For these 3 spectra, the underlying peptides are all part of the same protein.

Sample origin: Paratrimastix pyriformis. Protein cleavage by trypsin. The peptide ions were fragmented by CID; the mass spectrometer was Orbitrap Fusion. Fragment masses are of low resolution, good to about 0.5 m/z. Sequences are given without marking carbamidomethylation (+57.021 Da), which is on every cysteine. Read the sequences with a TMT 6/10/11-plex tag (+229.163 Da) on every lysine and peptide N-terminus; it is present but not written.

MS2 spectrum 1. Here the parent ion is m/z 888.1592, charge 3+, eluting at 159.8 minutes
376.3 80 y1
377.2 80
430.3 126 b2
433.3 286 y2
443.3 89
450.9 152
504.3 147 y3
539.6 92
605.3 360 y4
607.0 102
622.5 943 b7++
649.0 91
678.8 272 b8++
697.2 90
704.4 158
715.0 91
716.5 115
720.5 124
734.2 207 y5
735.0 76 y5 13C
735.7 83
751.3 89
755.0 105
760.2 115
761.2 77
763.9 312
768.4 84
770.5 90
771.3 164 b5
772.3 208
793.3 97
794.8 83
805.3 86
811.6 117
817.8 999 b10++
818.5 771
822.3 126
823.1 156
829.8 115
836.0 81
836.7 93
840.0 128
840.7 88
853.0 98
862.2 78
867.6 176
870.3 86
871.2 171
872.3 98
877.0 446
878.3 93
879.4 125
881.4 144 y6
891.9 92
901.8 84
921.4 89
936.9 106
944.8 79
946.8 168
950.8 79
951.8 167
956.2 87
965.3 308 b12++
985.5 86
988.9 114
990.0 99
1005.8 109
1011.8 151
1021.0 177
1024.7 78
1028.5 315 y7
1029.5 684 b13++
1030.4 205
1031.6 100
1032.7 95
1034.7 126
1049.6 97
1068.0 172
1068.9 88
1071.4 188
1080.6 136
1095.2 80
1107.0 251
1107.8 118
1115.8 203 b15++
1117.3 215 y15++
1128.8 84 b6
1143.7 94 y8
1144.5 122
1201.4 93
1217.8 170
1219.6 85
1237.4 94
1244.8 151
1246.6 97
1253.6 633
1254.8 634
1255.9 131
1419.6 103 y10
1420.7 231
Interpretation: AEVLEKDLYDFFETAGK (prob. 99%)

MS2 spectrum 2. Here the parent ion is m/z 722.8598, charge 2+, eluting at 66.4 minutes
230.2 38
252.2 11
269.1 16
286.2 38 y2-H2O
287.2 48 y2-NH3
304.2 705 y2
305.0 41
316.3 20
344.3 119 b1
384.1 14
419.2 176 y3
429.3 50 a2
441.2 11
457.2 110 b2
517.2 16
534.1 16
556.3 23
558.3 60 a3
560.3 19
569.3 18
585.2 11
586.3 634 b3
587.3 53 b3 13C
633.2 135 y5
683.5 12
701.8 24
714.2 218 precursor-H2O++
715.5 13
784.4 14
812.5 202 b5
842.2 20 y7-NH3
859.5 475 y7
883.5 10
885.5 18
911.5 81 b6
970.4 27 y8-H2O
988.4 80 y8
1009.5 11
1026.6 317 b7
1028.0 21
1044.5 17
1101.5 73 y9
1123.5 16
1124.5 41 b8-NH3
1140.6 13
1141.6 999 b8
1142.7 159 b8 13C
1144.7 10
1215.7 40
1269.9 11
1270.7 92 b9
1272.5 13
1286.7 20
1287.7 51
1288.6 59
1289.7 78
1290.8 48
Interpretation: NLEPEVDDER (prob. 99%)

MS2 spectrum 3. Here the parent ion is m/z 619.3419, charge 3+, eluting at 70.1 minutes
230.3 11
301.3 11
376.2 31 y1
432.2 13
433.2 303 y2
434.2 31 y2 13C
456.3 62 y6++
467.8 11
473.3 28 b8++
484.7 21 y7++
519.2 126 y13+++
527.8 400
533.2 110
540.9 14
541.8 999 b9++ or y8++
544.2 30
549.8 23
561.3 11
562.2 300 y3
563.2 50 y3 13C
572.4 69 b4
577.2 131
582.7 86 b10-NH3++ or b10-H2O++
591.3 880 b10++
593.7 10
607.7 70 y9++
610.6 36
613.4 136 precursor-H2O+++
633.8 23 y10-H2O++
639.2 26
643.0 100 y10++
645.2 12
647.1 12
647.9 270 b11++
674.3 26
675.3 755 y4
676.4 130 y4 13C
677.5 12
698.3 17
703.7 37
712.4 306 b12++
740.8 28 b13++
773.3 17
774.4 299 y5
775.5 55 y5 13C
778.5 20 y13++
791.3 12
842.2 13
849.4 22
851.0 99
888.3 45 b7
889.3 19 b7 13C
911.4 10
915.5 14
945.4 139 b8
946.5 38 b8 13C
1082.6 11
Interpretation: AAAEAMNGHVLEGK (prob. 99%)

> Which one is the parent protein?
Polyadenylate-binding protein (PAPYR_3454, A0ABQ8UML7).

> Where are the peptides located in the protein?
AEVLEKDLYDFFETAGK (546-562), AAAEAMNGHVLEGK (768-781), NLEPEVDDER (814-823).

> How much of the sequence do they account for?
They account for 41 of the protein's 1102 residues (4%).